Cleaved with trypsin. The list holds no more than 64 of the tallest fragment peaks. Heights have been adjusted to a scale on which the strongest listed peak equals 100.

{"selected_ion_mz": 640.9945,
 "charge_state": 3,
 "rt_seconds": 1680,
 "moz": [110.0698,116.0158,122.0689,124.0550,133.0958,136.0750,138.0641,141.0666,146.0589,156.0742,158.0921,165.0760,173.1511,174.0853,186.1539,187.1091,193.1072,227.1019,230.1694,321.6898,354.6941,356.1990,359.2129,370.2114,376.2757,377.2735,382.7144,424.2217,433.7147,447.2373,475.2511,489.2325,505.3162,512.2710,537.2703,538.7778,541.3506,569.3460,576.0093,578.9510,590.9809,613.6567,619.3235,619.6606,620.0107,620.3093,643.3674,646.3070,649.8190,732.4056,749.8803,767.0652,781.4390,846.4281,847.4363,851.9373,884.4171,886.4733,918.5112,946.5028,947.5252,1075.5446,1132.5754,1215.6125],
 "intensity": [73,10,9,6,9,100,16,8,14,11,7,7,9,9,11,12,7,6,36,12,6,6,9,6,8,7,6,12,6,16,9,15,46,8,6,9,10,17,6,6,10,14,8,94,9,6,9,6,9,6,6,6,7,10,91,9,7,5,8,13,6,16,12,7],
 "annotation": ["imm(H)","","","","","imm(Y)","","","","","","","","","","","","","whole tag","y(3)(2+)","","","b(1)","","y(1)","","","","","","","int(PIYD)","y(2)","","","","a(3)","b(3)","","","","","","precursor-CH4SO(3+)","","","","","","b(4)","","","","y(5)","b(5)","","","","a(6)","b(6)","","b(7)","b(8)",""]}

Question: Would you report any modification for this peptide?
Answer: Yes. To be listed: a TMT 6/10/11-plex tag on the N-terminus, oxidation on M9 and a TMT 6/10/11-plex tag on K12.

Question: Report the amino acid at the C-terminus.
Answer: Lysine, symbol K.

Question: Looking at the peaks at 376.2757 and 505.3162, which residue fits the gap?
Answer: The spacing comes out at 129.0405. That corresponds to glutamate (E), residue mass 129.0426.

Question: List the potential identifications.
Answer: [TMT6plex]-EPIYDVEGM[Oxidation]HEK[TMT6plex] (confidence 99%)

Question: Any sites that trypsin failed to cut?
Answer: None.

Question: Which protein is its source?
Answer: Uncharacterized protein (HaLaN_23512, A0A6A0A4G2, Haematococcus lacustris), residues 72 to 83.

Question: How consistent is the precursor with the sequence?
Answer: By calculation the m/z is 640.9974, which means an error of -4.6 ppm.

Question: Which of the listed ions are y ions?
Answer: y1, y2, y3 and y5.